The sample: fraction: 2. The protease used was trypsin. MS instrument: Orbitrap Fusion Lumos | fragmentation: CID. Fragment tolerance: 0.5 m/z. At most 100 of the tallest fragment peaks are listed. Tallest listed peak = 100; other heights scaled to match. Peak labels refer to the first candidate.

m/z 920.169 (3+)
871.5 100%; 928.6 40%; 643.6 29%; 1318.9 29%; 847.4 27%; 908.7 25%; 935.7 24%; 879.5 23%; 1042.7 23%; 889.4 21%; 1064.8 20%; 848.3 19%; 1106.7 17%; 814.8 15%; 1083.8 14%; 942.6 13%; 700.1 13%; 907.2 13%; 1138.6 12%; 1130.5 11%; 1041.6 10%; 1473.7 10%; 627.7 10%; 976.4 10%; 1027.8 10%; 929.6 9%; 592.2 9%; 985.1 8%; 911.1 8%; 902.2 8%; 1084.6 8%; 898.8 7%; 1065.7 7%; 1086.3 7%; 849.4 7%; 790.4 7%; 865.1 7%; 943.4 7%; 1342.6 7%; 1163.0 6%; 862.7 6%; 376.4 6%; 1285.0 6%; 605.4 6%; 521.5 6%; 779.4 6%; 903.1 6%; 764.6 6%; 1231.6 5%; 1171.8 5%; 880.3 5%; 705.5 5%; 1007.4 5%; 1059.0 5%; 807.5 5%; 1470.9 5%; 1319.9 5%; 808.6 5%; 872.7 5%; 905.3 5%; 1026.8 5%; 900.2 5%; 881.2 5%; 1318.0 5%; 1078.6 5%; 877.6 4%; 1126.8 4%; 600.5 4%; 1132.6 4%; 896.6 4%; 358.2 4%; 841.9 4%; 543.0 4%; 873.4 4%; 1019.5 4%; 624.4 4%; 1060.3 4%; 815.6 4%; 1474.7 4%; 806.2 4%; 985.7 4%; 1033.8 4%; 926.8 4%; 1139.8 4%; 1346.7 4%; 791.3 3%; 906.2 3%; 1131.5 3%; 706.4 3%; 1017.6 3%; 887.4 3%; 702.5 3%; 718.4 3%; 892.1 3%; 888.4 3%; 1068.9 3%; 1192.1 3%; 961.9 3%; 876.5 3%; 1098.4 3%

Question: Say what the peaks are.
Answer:
871.5,y11++
928.6,y6
643.6,y7++
935.7,y12++
1042.7,y14++
889.4,b7
1106.7,y15++
700.1,y8++
907.2,b13-H2O++
1130.5,b9
1473.7,b12
976.4,y13-H2O++
929.6,y6 M+1
985.1,y13++
790.4,b6
376.4,y1
605.4,y3
764.6,y9++
1231.6,b10
1474.7,b12 M+1
791.3,b6 M+1
1131.5,b9 M+1
1017.6,b8
718.4,y4

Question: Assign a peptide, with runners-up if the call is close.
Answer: (ac)-M(ox)DELQDVQLTEIK(tmt)PLLNDK(tmt)
Confidence in the match: 0.99

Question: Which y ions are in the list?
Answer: y1, y3, y4, y6, y7, y8, y9, y11, y12, y13, y14 and y15.

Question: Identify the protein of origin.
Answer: Protein NDRG3 (NDRG3, Q9UGV2), residues 1 to 19.

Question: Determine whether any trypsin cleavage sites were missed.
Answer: No, none.

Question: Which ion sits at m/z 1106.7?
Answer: m/z 1106.7 represents y15++, namely the last 15 residues (QDVQLTEIKPLLNDK), charge 2+.